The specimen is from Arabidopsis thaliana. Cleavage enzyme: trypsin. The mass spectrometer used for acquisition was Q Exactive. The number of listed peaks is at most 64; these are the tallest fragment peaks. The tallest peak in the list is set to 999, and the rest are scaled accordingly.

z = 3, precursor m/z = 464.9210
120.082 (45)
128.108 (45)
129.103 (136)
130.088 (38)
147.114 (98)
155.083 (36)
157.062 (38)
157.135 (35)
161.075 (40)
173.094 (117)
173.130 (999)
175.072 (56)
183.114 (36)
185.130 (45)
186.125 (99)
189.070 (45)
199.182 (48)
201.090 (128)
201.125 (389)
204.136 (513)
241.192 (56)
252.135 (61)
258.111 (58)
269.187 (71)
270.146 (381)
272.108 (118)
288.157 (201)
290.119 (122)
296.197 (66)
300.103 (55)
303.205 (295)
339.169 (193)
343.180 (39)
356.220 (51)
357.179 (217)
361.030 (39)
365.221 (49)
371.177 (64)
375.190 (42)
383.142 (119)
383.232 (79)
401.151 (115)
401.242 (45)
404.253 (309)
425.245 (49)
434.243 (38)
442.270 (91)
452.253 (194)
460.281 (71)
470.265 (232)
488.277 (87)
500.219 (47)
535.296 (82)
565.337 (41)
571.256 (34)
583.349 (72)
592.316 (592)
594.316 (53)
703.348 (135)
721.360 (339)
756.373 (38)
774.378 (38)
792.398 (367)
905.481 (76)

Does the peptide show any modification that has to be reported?
No, none.

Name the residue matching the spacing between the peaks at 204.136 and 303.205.
A gap of 99.069 fits valine (V), residue mass 99.068.

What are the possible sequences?
SLSSLLAEGMTVGK
Probability correct: 99%

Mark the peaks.
mz,ion
147.114,y1+
204.136,y2+
303.205,y3+
404.253,y4+
535.296,y5+
592.316,y6+
721.360,y7+
792.398,y8+
905.481,y9+
201.125,b2+
288.157,b3+
375.190,b4+
488.277,b5+
129.103,y1-H2O+
130.088,y1-NH3+
186.125,y2-H2O+
703.348,y7-H2O+
183.114,b2-H2O+
270.146,b3-H2O+
357.179,b4-H2O+
470.265,b5-H2O+
583.349,b6-H2O+
173.130,a2+
460.281,a5+
157.062,internal SS-H2O
157.135,internal LA-CO
161.075,internal GM-CO
173.094,internal AE-CO
175.072,internal SS
185.130,internal LA
189.070,internal GM
201.090,internal AE
258.111,internal AEG
272.108,internal GMT-H2O
290.119,internal GMT
401.242,internal LSSL